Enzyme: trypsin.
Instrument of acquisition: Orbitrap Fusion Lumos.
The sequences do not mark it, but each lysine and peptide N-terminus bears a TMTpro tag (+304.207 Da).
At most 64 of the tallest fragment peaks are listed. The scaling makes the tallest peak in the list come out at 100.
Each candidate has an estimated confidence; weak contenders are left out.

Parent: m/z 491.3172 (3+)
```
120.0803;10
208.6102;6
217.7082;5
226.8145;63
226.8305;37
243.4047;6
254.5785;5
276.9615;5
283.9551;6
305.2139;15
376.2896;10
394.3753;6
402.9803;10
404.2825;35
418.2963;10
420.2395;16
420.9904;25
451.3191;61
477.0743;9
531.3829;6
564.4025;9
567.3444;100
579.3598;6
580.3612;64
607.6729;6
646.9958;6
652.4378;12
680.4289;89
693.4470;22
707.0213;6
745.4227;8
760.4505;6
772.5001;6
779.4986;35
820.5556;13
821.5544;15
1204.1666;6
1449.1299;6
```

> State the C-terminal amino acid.
Lysine [K].

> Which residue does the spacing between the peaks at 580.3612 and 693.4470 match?
Observed 113.0858, residue mass 113.0841, matched to leucine or isoleucine (L/I).

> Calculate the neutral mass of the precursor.
1470.930 Da, which is the difference m/z − 1.00728 multiplied by 3.

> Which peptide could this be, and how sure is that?
VYLVIEK (almost certain)

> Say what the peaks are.
567.34,b2+
680.43,b3+
580.36,y2+
451.32,y1+
404.28,b1+
779.50,b4+
693.45,y3+
305.21,cleaved tag
652.44,a3+
376.29,a1+